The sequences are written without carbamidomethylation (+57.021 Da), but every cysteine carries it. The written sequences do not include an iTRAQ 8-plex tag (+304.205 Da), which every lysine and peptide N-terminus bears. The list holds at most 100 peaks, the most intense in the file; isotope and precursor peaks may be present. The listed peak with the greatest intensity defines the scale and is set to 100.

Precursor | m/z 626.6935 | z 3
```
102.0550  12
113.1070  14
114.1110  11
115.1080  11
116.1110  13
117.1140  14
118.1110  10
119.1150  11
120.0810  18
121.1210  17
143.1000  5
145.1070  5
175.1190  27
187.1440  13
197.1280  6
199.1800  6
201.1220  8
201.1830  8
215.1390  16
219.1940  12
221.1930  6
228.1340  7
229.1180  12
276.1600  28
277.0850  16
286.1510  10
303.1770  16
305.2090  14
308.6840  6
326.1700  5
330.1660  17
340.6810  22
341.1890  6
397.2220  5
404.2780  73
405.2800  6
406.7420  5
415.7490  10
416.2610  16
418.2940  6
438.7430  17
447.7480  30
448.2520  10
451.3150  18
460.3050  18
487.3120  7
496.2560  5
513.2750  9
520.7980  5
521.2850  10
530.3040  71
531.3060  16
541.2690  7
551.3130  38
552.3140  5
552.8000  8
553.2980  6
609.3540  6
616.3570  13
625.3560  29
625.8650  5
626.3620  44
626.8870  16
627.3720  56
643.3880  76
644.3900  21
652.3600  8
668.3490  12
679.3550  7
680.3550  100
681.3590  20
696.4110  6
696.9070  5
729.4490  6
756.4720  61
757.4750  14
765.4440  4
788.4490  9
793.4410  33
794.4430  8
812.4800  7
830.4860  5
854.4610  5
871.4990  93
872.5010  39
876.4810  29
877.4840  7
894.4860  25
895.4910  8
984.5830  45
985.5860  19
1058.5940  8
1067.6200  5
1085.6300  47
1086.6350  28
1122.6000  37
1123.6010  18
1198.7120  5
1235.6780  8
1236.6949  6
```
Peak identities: 102.06: E immonium; 113.11: tag reporter; 114.11: tag reporter; 115.11: tag reporter; 116.11: tag reporter; 117.11: tag reporter; 118.11: tag reporter; 119.12: tag reporter; 121.12: tag reporter; 175.12: y1; 187.14: internal LT-CO; 197.13: internal LT-H2O; 201.12: internal LD-CO; 215.14: internal LT; 228.13: internal IN; 229.12: internal LD; 277.09: internal M(ox)E; 286.15: y2-NH3; 303.18: y2; 330.17: internal TLD; 404.28: b1; 405.28: b1 isotope; 416.26: y3; 513.28: y4-NH3; 530.30: y4; 531.31: y4 isotope; 551.31: b2; 552.31: b2 isotope; 616.36: b3-CH4SO; 643.39: y5; 644.39: y5 isotope; 652.36: a3; 680.36: b3; 681.36: b3 isotope; 729.45: b4-CH4SO; 756.47: y6; 757.48: y6 isotope; 765.44: a4; 793.44: b4; 794.44: b4 isotope; 830.49: b5-CH4SO; 871.50: y7; 872.50: y7 isotope; 876.48: b5-H2O; 877.48: b5-H2O isotope; 894.49: b5; 895.49: b5 isotope; 984.58: y8; 985.59: y8 isotope; 1067.62: y9-H2O; 1085.63: y9; 1086.64: y9 isotope; 1122.60: b7; 1123.60: b7 isotope; 1198.71: y10; 1235.68: b8
Sequence: VM(ox)ELTLDLINLQR
Chance of being right: 0.99
Modifications: oxidation on M2
Theoretical neutral mass: 1877.0599 Da
Precursor error: -0.6 ppm
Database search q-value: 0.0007
Precursor neutral mass: 1877.059 Da

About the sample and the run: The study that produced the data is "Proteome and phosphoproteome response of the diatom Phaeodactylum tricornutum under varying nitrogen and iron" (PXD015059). The specimen is from Phaeodactylum tricornutum. Sample conditions: material: cells. The protease here was trypsin. The data come from LTQ Orbitrap Velos.